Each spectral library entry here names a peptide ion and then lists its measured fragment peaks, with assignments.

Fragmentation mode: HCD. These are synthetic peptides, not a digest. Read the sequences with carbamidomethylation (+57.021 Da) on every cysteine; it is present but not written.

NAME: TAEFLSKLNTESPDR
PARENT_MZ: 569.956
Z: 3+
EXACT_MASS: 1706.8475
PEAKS
Mz 120.081 Int 134 <F immonium>
Mz 129.102 Int 247
Mz 136.076 Int 65
Mz 145.097 Int 999 <a2>
Mz 155.082 Int 44 <b2-H2O>
Mz 173.092 Int 836 <b2>
Mz 175.119 Int 213 <y1>
Mz 197.128 Int 61
Mz 199.180 Int 161
Mz 201.087 Int 79 <int(AE)>
Mz 201.122 Int 59 <int(LS)>
Mz 216.134 Int 251 <int(SK)>
Mz 227.176 Int 60
Mz 231.115 Int 65
Mz 233.165 Int 94 <int(FL-CO)>
Mz 240.134 Int 57
Mz 245.076 Int 46
Mz 249.123 Int 145 <int(EF-CO)>
Mz 258.144 Int 54
Mz 259.109 Int 44 <int(EF-H2O)>
Mz 261.160 Int 57 <int(FL)>
Mz 277.119 Int 162 <int(EF)>
Mz 284.125 Int 53 <b3-H2O>
Mz 302.134 Int 299 <b3>
Mz 311.207 Int 52 <int(LSK-H2O)>
Mz 329.218 Int 70 <int(LSK)>
Mz 372.193 Int 45
Mz 387.200 Int 167 <y3>
Mz 449.198 Int 45
Mz 474.231 Int 423 <y4>
Mz 530.275 Int 190 <y9++>
Mz 563.279 Int 50
Mz 564.787 Int 99 <y10-H2O++>
Mz 573.791 Int 505 <y10++>
Mz 603.274 Int 180 <y5>
Mz 612.776 Int 71
Mz 621.325 Int 74 <y11-H2O++>
Mz 621.821 Int 92 <y11-NH3++>
Mz 630.333 Int 428 <y11++>
Mz 633.331 Int 62
Mz 676.316 Int 45
Mz 685.312 Int 99
Mz 694.861 Int 69 <y12-H2O++>
Mz 695.358 Int 87 <y12-NH3++>
Mz 700.407 Int 49
Mz 703.868 Int 533 <y12++>
Mz 704.360 Int 406
Mz 705.323 Int 49
Mz 741.347 Int 86
Mz 750.877 Int 55
Mz 759.384 Int 244 <y13-H2O++>
Mz 759.882 Int 251 <y13-NH3++>
Mz 768.388 Int 505 <y13++>
Mz 796.393 Int 72
Mz 803.907 Int 107 <y14++>
Mz 818.363 Int 440 <y7>
Mz 914.433 Int 47
Mz 919.412 Int 57
Mz 931.448 Int 474 <y8>
Mz 990.450 Int 93
Mz 1059.538 Int 102 <y9>
Mz 1061.491 Int 95
Mz 1146.570 Int 180 <y10>
Mz 1224.561 Int 52
$$$$
ID confidence: almost certain, 99%

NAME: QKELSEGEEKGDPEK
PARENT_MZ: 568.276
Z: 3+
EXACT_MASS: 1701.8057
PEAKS
Mz 129.102 Int 236 <y1-H2O>
Mz 130.086 Int 56 <y1-NH3>
Mz 147.113 Int 143 <y1>
Mz 199.107 Int 23 <int(PE-CO)>
Mz 215.139 Int 34
Mz 222.123 Int 34
Mz 227.103 Int 83 <int(PE)>
Mz 239.150 Int 93 <b2-H2O>
Mz 240.134 Int 177 <b2-NH3>
Mz 258.145 Int 30 <y2-H2O>
Mz 276.155 Int 34 <y2>
Mz 301.150 Int 27 <int(KGD)>
Mz 337.182 Int 36 <y6++>
Mz 351.166 Int 48
Mz 355.198 Int 21 <y3-H2O>
Mz 369.177 Int 86 <b3-NH3>
Mz 373.208 Int 719 <y3>
Mz 386.202 Int 18 <b3>
Mz 392.696 Int 42 <y7-H2O++>
Mz 401.700 Int 36 <y7++>
Mz 430.193 Int 28 <int(EKGD)>
Mz 454.266 Int 24
Mz 482.262 Int 61 <b4-NH3>
Mz 494.733 Int 86 <y9++>
Mz 525.591 Int 18 <y14+++>
Mz 525.923 Int 19 <y14+++ iso1>
Mz 545.257 Int 80 <y5>
Mz 556.270 Int 36
Mz 556.598 Int 79
Mz 559.252 Int 43 <y10++>
Mz 562.273 Int 574 <prec-H2O+++>
Mz 562.604 Int 999 <prec-NH3+++>
Mz 570.780 Int 27 <b10-H2O++>
Mz 602.770 Int 176 <y11++>
Mz 616.257 Int 53
Mz 647.800 Int 32
Mz 648.295 Int 65
Mz 656.805 Int 431 <b12-H2O++>
Mz 657.301 Int 590 <b12-NH3++>
Mz 659.312 Int 110 <y12++>
Mz 665.807 Int 46 <b12++>
Mz 673.352 Int 49 <y6>
Mz 697.348 Int 28 <b6-H2O>
Mz 698.342 Int 19 <b6-NH3>
Mz 705.822 Int 21 <b13-NH3++>
Mz 714.829 Int 71 <y13-H2O++>
Mz 723.834 Int 171 <y13++>
Mz 745.300 Int 25
Mz 756.352 Int 19
Mz 769.852 Int 69 <b14-H2O++>
Mz 770.348 Int 83 <b14-NH3++>
Mz 778.854 Int 19 <b14++>
Mz 779.360 Int 21 <b14++ iso1>
Mz 787.886 Int 35 <y14++>
Mz 802.397 Int 37 <y7>
Mz 832.332 Int 88
Mz 883.413 Int 25 <b8-H2O>
Mz 884.404 Int 30 <b8-NH3>
Mz 945.415 Int 44
Mz 988.457 Int 40 <y9>
Mz 1012.459 Int 21 <b9-H2O>
Mz 1013.455 Int 21 <b9-H2O iso1>
Mz 1074.457 Int 58
Mz 1204.526 Int 26 <y11>
$$$$
ID confidence: almost certain, 99%

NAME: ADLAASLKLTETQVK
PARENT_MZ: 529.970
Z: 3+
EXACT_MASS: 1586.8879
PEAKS
Mz 101.071 Int 90 <Q immonium>
Mz 102.054 Int 75 <E immonium>
Mz 110.071 Int 152
Mz 115.086 Int 126
Mz 120.081 Int 440
Mz 129.102 Int 999 <y1-H2O>
Mz 130.087 Int 209 <y1-NH3>
Mz 136.076 Int 209
Mz 141.066 Int 291
Mz 143.081 Int 90
Mz 147.113 Int 545 <y1>
Mz 157.134 Int 223
Mz 159.077 Int 324 <a2>
Mz 171.112 Int 83
Mz 173.128 Int 176
Mz 175.119 Int 164
Mz 185.128 Int 234
Mz 185.165 Int 565
Mz 187.071 Int 292 <b2>
Mz 187.143 Int 73
Mz 197.128 Int 95
Mz 199.180 Int 77
Mz 200.139 Int 75
Mz 201.123 Int 309
Mz 212.103 Int 182 <int(AAS-H2O)>
Mz 213.159 Int 268
Mz 215.139 Int 227
Mz 217.081 Int 75
Mz 226.118 Int 137
Mz 229.118 Int 154
Mz 230.113 Int 166 <int(AAS)>
Mz 242.186 Int 136
Mz 243.134 Int 148
Mz 244.165 Int 107
Mz 246.181 Int 123 <y2>
Mz 254.150 Int 188
Mz 260.197 Int 99
Mz 300.155 Int 271 <b3>
Mz 325.188 Int 225
Mz 343.198 Int 114 <int(LAAS)>
Mz 357.212 Int 87 <y3-NH3>
Mz 418.218 Int 89
Mz 438.253 Int 128
Mz 473.778 Int 185 <y8++>
Mz 475.286 Int 135 <y4>
Mz 481.232 Int 125
Mz 573.839 Int 121 <y10++>
Mz 599.384 Int 122
Mz 602.356 Int 91
Mz 604.335 Int 107 <y5>
Mz 609.359 Int 211 <y11++>
Mz 644.884 Int 188 <y12++>
Mz 645.375 Int 178
Mz 650.381 Int 89
Mz 691.396 Int 117
Mz 701.402 Int 109
Mz 701.923 Int 94
Mz 705.371 Int 374 <y6>
Mz 800.453 Int 138 <y7-H2O>
Mz 818.462 Int 492 <y7>
Mz 846.500 Int 206
Mz 847.489 Int 460
Mz 864.402 Int 130
Mz 946.550 Int 230 <y8>
$$$$
ID confidence: almost certain, 99%

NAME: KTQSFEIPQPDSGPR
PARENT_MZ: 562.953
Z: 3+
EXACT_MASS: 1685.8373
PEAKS
Mz 115.087 Int 118
Mz 120.081 Int 23 <F immonium>
Mz 129.102 Int 20
Mz 198.124 Int 73 <int(PQ-CO)>
Mz 212.140 Int 13 <b2-H2O>
Mz 213.087 Int 13 <int(PD)>
Mz 226.119 Int 352 <int(PQ)>
Mz 255.145 Int 13 <y2-NH3>
Mz 277.118 Int 12 <int(FE)>
Mz 314.656 Int 140 <y6++>
Mz 329.193 Int 15 <y3>
Mz 358.209 Int 14 <b3>
Mz 361.178 Int 14 <b6++>
Mz 364.150 Int 23 <int(SFE)>
Mz 369.680 Int 22 <y7-H2O++>
Mz 416.225 Int 286 <y4>
Mz 418.698 Int 118 <y8-NH3++>
Mz 427.212 Int 195 <y8++>
Mz 445.241 Int 20 <b4>
Mz 466.244 Int 12 <b8++>
Mz 475.183 Int 11
Mz 477.234 Int 14 <int(SFEI)>
Mz 492.209 Int 20 <int(QSFE)>
Mz 531.252 Int 67 <y5>
Mz 574.295 Int 14 <b5-H2O>
Mz 592.309 Int 43 <b5>
Mz 593.263 Int 15
Mz 605.292 Int 21
Mz 611.279 Int 21 <y6-NH3>
Mz 628.305 Int 999 <y6>
Mz 688.336 Int 10
Mz 693.357 Int 17 <a6>
Mz 703.340 Int 50 <b6-H2O>
Mz 704.334 Int 24
Mz 721.351 Int 272 <b6>
Mz 738.352 Int 10 <y7-H2O>
Mz 739.337 Int 54 <y7-NH3>
Mz 756.363 Int 61 <y7>
Mz 788.433 Int 13
Mz 789.416 Int 13
Mz 793.416 Int 12
Mz 798.415 Int 11
Mz 799.405 Int 11
Mz 806.441 Int 60 <a7>
Mz 816.425 Int 75 <b7-H2O>
Mz 818.389 Int 32
Mz 834.436 Int 383 <b7>
Mz 836.408 Int 33
Mz 853.416 Int 255 <y8>
Mz 1059.552 Int 24 <b9>
$$$$
ID confidence: almost certain, 99%

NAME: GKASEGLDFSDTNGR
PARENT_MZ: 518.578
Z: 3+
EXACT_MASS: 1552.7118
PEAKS
Mz 120.081 Int 665 <b3-H2O++>
Mz 129.102 Int 161
Mz 143.118 Int 47 <int(GL-CO)>
Mz 171.113 Int 37 <int(GL)>
Mz 175.071 Int 23 <int(SD-CO)>
Mz 175.119 Int 33 <y1>
Mz 186.124 Int 109 <b2>
Mz 189.086 Int 26
Mz 203.066 Int 42 <int(SD)>
Mz 207.113 Int 47 <int(FS-CO)>
Mz 217.079 Int 30
Mz 229.118 Int 23 <int(LD)>
Mz 232.141 Int 68 <y2>
Mz 235.108 Int 210 <int(FS)>
Mz 239.150 Int 36 <b3-H2O>
Mz 257.160 Int 34 <b3>
Mz 263.103 Int 49 <int(DF)>
Mz 270.108 Int 22
Mz 272.627 Int 26 <y5-H2O++>
Mz 274.103 Int 23 <int(SEG)>
Mz 286.140 Int 46 <int(GLD)>
Mz 308.176 Int 88
Mz 316.142 Int 69 <y6-H2O++>
Mz 325.149 Int 28 <y6++>
Mz 329.155 Int 26 <y3-NH3>
Mz 332.125 Int 22 <int(DFS-H2O)>
Mz 344.194 Int 33 <b4>
Mz 345.140 Int 29 <int(ASEG)>
Mz 346.183 Int 163 <y3>
Mz 350.134 Int 21 <int(DFS)>
Mz 359.195 Int 26
Mz 389.679 Int 26 <y7-H2O++>
Mz 397.174 Int 26
Mz 398.683 Int 52 <y7++>
Mz 415.183 Int 24 <int(EGLD)>
Mz 430.222 Int 45
Mz 430.711 Int 60
Mz 439.225 Int 37
Mz 440.213 Int 23
Mz 447.232 Int 532 <y4>
Mz 455.226 Int 30 <b5-H2O>
Mz 458.225 Int 34
Mz 471.296 Int 23
Mz 473.236 Int 74 <b5>
Mz 502.210 Int 25
Mz 512.247 Int 33 <b6-H2O>
Mz 530.257 Int 147 <b6>
Mz 544.247 Int 75 <y5-H2O>
Mz 545.239 Int 52
Mz 562.258 Int 713 <y5>
Mz 573.250 Int 48
Mz 615.346 Int 28 <a7>
Mz 625.331 Int 37 <b7-H2O>
Mz 631.279 Int 152 <y6-H2O>
Mz 643.342 Int 140 <b7>
Mz 649.290 Int 999 <y6>
Mz 659.276 Int 21
Mz 740.358 Int 51 <b8-H2O>
Mz 758.368 Int 547 <b8>
Mz 778.345 Int 48 <y7-H2O>
Mz 796.358 Int 228 <y7>
Mz 893.376 Int 54 <y8-H2O>
Mz 905.439 Int 85 <b9>
Mz 911.385 Int 126 <y8>
$$$$
ID confidence: almost certain, 99%

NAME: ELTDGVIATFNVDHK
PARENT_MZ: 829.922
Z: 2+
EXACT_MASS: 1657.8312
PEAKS
Mz 120.081 Int 59 <F immonium>
Mz 129.102 Int 45 <y1-H2O>
Mz 143.117 Int 48
Mz 171.113 Int 130
Mz 185.127 Int 40
Mz 197.128 Int 40
Mz 215.139 Int 170 <a2>
Mz 217.081 Int 42
Mz 219.149 Int 72
Mz 225.123 Int 55 <b2-H2O>
Mz 233.164 Int 63
Mz 239.175 Int 43
Mz 243.135 Int 110 <b2>
Mz 261.159 Int 94
Mz 266.160 Int 47 <y2-H2O>
Mz 270.181 Int 40 <int(GVI)>
Mz 274.103 Int 106 <int(TDG)>
Mz 284.170 Int 108 <y2>
Mz 284.200 Int 376
Mz 313.185 Int 56
Mz 318.182 Int 36
Mz 326.172 Int 57 <b3-H2O>
Mz 327.167 Int 50
Mz 338.245 Int 39
Mz 345.176 Int 56
Mz 373.173 Int 65 <int(TDGV)>
Mz 386.244 Int 43
Mz 389.255 Int 46
Mz 399.193 Int 83 <y3>
Mz 403.272 Int 90
Mz 417.251 Int 83
Mz 431.266 Int 130
Mz 498.211 Int 126 <b5-H2O>
Mz 502.340 Int 51
Mz 516.224 Int 61 <b5>
Mz 551.282 Int 42
Mz 569.292 Int 39
Mz 587.303 Int 50 <a6>
Mz 597.290 Int 120 <b6-H2O>
Mz 612.306 Int 62 <y5>
Mz 615.297 Int 82 <b6>
Mz 628.296 Int 35
Mz 685.315 Int 42
Mz 742.338 Int 145 <y6-NH3>
Mz 759.378 Int 77 <y6>
Mz 820.913 Int 41 <prec-H2O++>
Mz 860.426 Int 159 <y7>
Mz 913.458 Int 51 <y8-H2O>
Mz 928.436 Int 102
Mz 931.462 Int 379 <y8>
Mz 985.457 Int 213
Mz 1026.530 Int 65 <y9-H2O>
Mz 1044.546 Int 427 <y9>
Mz 1060.485 Int 35
Mz 1072.490 Int 175
Mz 1111.505 Int 78
Mz 1128.517 Int 61
Mz 1129.510 Int 999
Mz 1143.614 Int 47 <y10>
Mz 1200.637 Int 109 <y11>
Mz 1228.578 Int 334
Mz 1315.657 Int 77 <y12>
Mz 1375.644 Int 136
Mz 1416.694 Int 55 <y13>
$$$$
ID confidence: almost certain, 99%